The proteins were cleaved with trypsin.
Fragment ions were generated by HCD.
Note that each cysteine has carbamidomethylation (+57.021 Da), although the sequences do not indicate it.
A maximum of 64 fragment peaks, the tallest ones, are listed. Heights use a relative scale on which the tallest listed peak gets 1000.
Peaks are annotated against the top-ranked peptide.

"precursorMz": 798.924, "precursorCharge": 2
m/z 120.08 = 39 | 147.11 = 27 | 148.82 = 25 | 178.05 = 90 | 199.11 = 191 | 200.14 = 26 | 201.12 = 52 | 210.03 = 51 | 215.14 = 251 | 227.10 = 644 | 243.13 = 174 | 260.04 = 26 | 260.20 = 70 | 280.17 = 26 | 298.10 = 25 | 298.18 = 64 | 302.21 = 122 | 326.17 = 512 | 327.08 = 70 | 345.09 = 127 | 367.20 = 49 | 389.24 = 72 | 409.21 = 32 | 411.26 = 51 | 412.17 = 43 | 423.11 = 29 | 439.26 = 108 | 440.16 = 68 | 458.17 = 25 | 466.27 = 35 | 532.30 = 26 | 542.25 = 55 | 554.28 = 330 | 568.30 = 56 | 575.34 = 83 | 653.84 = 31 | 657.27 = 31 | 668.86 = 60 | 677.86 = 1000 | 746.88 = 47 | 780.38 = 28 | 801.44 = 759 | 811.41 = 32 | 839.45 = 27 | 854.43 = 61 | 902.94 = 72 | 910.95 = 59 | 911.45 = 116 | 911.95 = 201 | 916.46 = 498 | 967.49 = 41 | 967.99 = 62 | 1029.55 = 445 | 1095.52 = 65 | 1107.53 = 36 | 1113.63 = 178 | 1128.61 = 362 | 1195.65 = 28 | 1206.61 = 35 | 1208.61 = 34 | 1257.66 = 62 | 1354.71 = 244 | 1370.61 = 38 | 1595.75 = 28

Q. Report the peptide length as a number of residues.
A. Its length is 14 residues.

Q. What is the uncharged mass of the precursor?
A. 1595.833 Da, where the mass equals 2 times (m/z − 1.00728).

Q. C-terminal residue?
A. That is lysine (K).

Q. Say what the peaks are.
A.
147.11  y(1)
199.11  EP-CO internal
215.14  a(2)
227.10  EP internal
243.13  b(2)
260.20  y(2)
326.17  PEV internal
389.24  y(3)
439.26  PEVL internal
542.25  PESVE internal
554.28  PEVLD internal
568.30  b(5)
575.34  y(5)
668.86  y(12)-H2O++
677.86  y(12)++
801.44  y(7)
916.46  y(8)
1029.55  y(9)
1128.61  y(10)
1208.61  b(11)
1257.66  y(11)
1354.71  y(12)

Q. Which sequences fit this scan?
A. LEPEVLDPESVELK
Estimated probability: 0.99

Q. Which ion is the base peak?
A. Identity of m/z 677.86: y(12)++ - the last 12 residues (PEVLDPESVELK), charge 2+.

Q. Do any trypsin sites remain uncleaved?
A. No missed sites.